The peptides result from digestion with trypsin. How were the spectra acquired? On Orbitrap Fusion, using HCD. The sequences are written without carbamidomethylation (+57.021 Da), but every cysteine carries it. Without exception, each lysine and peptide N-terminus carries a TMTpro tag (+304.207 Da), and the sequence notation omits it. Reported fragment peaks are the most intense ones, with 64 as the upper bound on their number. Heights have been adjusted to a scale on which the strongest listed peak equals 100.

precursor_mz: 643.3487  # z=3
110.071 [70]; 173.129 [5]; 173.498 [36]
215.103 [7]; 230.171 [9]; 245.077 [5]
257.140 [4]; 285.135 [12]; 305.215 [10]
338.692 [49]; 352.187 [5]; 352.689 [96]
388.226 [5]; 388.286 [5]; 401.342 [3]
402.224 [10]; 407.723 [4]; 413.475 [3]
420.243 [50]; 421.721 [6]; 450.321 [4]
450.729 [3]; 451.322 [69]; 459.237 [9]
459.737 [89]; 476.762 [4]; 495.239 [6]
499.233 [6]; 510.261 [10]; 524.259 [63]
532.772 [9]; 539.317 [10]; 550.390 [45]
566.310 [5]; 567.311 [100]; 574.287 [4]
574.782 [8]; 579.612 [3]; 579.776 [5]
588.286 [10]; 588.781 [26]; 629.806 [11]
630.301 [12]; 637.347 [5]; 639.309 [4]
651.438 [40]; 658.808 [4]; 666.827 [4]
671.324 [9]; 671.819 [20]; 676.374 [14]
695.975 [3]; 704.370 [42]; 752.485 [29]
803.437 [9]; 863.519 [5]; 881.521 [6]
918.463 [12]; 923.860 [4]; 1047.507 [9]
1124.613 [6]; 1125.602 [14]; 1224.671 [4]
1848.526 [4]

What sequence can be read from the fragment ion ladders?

For the precursor at m/z 643.3487 in charge state 3+, the neutral mass is 1927.024 Da.

y series, reading in from the C-terminus, initial value water plus a proton (19.018):
y1 451.322: +432.304 = K(+304.21)
y2 550.390: +99.068 = V
y3 651.438: +101.048 = T
y4 752.485: +101.047 = T
y5 881.521: +129.036 = a gap consistent with E
y7 1125.602: +244.081 = a gap that fits D + E, or M(+15.99) + P (order open)
y8 1224.671: +99.069 = V
Step from the final y ion to the whole peptide (MH+): 703.36 = an open gap

b ladder from the N-terminus, baseline proton = 1.007:
b1 420.243: +419.236 = D with the terminal +304.21
b2 567.311: +147.068 = F
b3 704.370: +137.059 = H
b4 803.437: +99.067 = V
b5 918.463: +115.026 = D
b6 1047.507: +129.044 = E

So far the sequence reads DFHVDE<129.036>TTVK, with masses in place of the unread parts.

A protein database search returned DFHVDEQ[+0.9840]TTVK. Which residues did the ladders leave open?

The gap of 129.036 is Q[+0.9840], calculated 129.043.
The peptide's calculated mass is 1927.018 Da.

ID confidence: 99%
Peak annotations:
* 567.311 = b2
* 352.689 = b3++
* 459.737 = b5++
* 110.071 = imm. H
* 451.322 = y1
* 524.259 = b6++
* 420.243 = b1
* 550.390 = y2
* 704.370 = b3
* 651.438 = y3
* 752.485 = y4
* 588.781 = b7++
* 676.374 = a3
* 1125.602 = y7
* 918.463 = b5
* 285.135 = int. FH
* 630.301 = b8-H2O++
* 539.317 = a2
* 305.215 = whole tag
* 402.224 = b4++
* 1047.507 = b6
* 803.437 = b4
* 215.103 = int. VD
* 881.521 = y5
* 499.233 = int. FHVD
* 863.519 = y5-H2O
* 579.776 = b7-H2O++
* 245.077 = int. DE
* 637.347 = precursor-H2O+++
* 257.140 = int. FH-CO
* 639.309 = b8++
* 1224.671 = y8
* 450.729 = b5-H2O++